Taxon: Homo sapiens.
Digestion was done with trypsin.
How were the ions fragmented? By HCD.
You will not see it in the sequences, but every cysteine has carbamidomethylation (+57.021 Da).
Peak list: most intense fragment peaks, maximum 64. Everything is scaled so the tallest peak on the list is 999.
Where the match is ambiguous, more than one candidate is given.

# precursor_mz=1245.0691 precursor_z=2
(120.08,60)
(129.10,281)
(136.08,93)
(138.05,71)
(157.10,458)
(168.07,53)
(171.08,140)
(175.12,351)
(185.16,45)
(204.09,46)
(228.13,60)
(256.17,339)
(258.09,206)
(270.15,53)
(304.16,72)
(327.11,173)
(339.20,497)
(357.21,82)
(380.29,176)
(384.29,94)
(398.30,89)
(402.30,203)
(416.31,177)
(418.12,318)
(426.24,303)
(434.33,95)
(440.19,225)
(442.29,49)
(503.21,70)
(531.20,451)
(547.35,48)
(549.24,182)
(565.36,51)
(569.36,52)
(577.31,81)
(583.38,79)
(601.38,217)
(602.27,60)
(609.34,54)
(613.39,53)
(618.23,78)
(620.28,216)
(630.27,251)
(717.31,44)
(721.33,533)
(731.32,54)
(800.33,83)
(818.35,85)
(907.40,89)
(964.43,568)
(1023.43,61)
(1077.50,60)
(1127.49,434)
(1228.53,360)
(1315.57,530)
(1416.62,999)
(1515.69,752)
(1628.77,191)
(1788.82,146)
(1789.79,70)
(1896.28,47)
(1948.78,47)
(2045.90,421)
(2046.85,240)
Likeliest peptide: [Carbamyl]-LVTSPCCIVTSTYGWTANMER (0.99)
Mods: carbamylation on the N-terminus
Elemental formula: C105H165N29O35S3
Monoisotopic mass: 2488.1185 Da
From protein: Heat shock protein HSP 90-alpha (HSP90AA1, P07900)
Protein positions: 592-612
Measured neutral mass: 2488.124 Da
Peak annotations:
(120.08,60) [?]
(129.10,281) [a1]
(136.08,93) [imm(Y)]
(138.05,71) [?]
(157.10,458) [b1]
(168.07,53) [?]
(171.08,140) [?]
(175.12,351) [y1]
(185.16,45) [?]
(204.09,46) [?]
(228.13,60) [?]
(256.17,339) [b2]
(258.09,206) [PC internal]
(270.15,53) [?]
(304.16,72) [y2]
(327.11,173) [?]
(339.20,497) [b3-H2O]
(357.21,82) [b3]
(380.29,176) [?]
(384.29,94) [?]
(398.30,89) [?]
(402.30,203) [?]
(416.31,177) [?]
(418.12,318) [PCC internal]
(426.24,303) [b4-H2O]
(434.33,95) [?]
(440.19,225) [?]
(442.29,49) [?]
(503.21,70) [?]
(531.20,451) [PCCI internal]
(547.35,48) [?]
(549.24,182) [y4]
(565.36,51) [?]
(569.36,52) [?]
(577.31,81) [?]
(583.38,79) [?]
(601.38,217) [?]
(602.27,60) [y5-H2O]
(609.34,54) [?]
(613.39,53) [?]
(618.23,78) [?]
(620.28,216) [y5]
(630.27,251) [PCCIV internal]
(717.31,44) [?]
(721.33,533) [y6]
(731.32,54) [PCCIVT internal]
(800.33,83) [?]
(818.35,85) [?]
(907.40,89) [y7]
(964.43,568) [y8]
(1023.43,61) [y17 2+]
(1077.50,60) [?]
(1127.49,434) [y9]
(1228.53,360) [y10]
(1315.57,530) [y11]
(1416.62,999) [y12]
(1515.69,752) [y13]
(1628.77,191) [y14]
(1788.82,146) [y15]
(1789.79,70) [?]
(1896.28,47) [?]
(1948.78,47) [?]
(2045.90,421) [y17]
(2046.85,240) [?]